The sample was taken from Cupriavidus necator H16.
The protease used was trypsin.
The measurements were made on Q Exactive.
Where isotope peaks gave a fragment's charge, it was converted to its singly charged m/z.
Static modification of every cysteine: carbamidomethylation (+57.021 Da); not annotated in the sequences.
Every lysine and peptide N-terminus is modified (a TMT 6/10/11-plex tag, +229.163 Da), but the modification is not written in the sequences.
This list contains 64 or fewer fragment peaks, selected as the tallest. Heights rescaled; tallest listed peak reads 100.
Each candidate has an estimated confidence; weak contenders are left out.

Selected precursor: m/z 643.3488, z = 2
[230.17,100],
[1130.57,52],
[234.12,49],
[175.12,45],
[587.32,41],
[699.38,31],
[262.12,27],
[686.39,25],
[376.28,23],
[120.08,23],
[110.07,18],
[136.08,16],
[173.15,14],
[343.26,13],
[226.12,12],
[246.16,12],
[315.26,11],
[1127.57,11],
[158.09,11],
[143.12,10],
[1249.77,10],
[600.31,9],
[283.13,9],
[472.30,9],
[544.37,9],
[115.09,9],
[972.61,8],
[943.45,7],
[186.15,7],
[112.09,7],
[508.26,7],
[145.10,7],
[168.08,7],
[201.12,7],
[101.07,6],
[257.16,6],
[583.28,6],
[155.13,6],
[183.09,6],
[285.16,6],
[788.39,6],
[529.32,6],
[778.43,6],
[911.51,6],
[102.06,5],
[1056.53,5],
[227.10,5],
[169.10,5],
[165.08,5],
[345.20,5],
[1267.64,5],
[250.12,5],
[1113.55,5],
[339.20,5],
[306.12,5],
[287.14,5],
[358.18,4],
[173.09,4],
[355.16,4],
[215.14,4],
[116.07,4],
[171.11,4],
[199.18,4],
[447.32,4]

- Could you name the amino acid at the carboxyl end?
  That is arginine (R).

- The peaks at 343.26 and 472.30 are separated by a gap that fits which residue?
  The difference is 129.04, which corresponds to glutamate (E), residue mass 129.04.

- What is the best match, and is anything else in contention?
  LEDVPQAER - 99%

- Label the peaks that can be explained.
  230.17 [tag ion] | 175.12 [y1] | 587.32 [b3] | 699.38 [y6] | 686.39 [b4] | 343.26 [b1] | 315.26 [a1] | 158.09 [y1-NH3] | 600.31 [y5] | 472.30 [b2] | 943.45 [y8] | 112.09 [Imm-R-NH3] | 101.07 [Imm-Q] | 583.28 [y5-NH3] | 911.51 [b6] | 102.06 [Imm-E] | 287.14 [y2-NH3] | 358.18 [y3-NH3]